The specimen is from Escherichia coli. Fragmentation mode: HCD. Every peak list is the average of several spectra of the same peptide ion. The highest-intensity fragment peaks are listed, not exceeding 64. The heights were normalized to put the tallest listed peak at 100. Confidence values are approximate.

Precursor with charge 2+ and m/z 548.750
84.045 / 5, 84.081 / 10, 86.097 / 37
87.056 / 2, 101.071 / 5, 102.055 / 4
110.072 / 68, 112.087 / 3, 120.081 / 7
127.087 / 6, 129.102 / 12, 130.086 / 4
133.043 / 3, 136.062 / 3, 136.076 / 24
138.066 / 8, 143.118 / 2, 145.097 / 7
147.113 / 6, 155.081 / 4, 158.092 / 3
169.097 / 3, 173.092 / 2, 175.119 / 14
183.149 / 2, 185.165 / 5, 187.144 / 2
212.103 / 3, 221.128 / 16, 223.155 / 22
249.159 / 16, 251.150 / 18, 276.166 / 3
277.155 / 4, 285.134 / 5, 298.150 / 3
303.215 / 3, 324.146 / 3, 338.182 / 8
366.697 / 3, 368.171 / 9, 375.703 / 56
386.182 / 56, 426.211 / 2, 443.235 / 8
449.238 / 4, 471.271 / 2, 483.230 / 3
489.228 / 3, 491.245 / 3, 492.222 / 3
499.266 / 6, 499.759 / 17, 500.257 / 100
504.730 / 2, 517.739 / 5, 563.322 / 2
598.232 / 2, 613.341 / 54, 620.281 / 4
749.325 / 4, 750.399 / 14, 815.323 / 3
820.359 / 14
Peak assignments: 86.097 = Imm-L/I, 110.072 = Imm-H, 112.087 = Imm-R-NH3, 120.081 = Imm-F, 158.092 = y(1)-NH3, 175.119 = y(1), 221.128 = a(2), 223.155 = HI-CO internal, 251.150 = HI internal, 285.134 = FH internal, 298.150 = b(6)-H2O++, 368.171 = b(3)-H2O, 375.703 = y(8)-H3PO4++, 386.182 = b(3), 443.235 = y(5)-H3PO4, 449.238 = y(9)-H3PO4++, 471.271 = a(4), 489.228 = y(9)-H2O++, 499.266 = b(4), 499.759 = precursor-H3PO4++, 500.257 = y(6)-H3PO4, 598.232 = y(6), 613.341 = y(7)-H3PO4, 750.399 = y(8)-H3PO4
Ranking:
1. TFHIGGAAS[Phospho]R [0.99]
Mods: phosphorylation on S9
Formula: C44H70N15O16P
Cleavages seen: 3 of 9
Protein match: DNA-directed RNA polymerase subunit beta' (rpoC, P0A8T7)
Taxon: Escherichia coli